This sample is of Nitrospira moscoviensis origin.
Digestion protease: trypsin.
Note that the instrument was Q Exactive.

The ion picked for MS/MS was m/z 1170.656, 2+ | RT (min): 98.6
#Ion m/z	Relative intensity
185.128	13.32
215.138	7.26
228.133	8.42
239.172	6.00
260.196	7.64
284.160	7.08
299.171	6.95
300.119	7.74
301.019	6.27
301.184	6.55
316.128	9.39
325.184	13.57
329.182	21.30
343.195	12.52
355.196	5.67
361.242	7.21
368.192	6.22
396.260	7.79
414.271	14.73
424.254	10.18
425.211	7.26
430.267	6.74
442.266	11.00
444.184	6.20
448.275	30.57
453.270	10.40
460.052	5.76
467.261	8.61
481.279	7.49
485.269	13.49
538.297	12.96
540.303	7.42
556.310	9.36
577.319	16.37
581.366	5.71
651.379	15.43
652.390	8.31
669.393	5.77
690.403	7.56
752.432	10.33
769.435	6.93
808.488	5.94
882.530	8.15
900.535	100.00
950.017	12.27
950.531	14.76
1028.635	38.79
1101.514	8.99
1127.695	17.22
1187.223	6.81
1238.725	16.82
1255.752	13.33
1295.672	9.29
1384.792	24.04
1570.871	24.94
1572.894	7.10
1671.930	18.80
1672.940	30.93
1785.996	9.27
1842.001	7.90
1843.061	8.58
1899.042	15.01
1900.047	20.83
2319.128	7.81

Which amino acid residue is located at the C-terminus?
K, lysine.

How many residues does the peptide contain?
22 residues in total.

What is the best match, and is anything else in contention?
{"LATGVGGLTWEQVKPLIESTLK": "very strong"}

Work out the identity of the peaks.
185.128 b2
215.138 internal-LT
228.133 internal-QV
260.196 y2
316.128 internal-WE
325.184 b4-H2O
329.182 internal-ATGV
343.195 b4
361.242 y3
414.271 a5
424.254 b5-H2O
430.267 y4-H2O
442.266 b5
444.184 internal-WEQ
448.275 y4
453.270 internal-PLIE
481.279 b6-H2O
485.269 internal-EQVK
538.297 b7-H2O
540.303 internal-PLIES
556.310 b7
577.319 y5
651.379 b8-H2O
669.393 b8
690.403 y6
752.432 b9-H2O
769.435 b15++
882.530 y8-H2O
900.535 y8
950.017 y17++
1028.635 y9
1127.695 y10
1238.725 y11-NH3
1255.752 y11
1295.672 b13-NH3
1384.792 y12
1570.871 y13
1671.930 y14
1672.940 y14 iso1
1842.001 y16
1899.042 y17
1900.047 y17 iso1

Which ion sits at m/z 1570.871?
m/z 1570.871 is identified as y13, representing the last 13 residues (WEQVKPLIESTLK), charge 1+.

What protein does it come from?
Appr-1-p processing enzyme family protein (NITMOv2_0033, A0A0K2G7B8), residues 119 to 140.

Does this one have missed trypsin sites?
No.